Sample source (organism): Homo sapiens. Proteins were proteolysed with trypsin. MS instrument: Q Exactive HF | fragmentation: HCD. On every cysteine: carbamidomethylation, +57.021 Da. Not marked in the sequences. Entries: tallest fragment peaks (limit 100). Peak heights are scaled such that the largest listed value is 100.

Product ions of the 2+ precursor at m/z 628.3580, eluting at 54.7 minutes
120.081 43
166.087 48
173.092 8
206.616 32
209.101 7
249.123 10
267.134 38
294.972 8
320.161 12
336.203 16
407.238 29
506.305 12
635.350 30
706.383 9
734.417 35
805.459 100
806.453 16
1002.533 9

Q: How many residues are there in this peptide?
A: Length: 12 residues.

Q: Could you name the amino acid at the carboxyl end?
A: Phenylalanine (F).

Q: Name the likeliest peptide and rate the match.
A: VVHAVEVALATF
Match probability: 99%

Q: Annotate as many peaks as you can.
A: 166.087: y1, 267.134: y2, 336.203: b3, 407.238: b4, 506.305: b5, 635.350: b6, 734.417: b7, 805.459: b8, 249.123: y2-H2O, 320.161: y3-H2O, 173.092: int AT, 209.101: int HA, 120.081: imm. F

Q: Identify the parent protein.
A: Alpha-2-HS-glycoprotein (AHSG, P12763, Bos taurus), residues 160 to 171.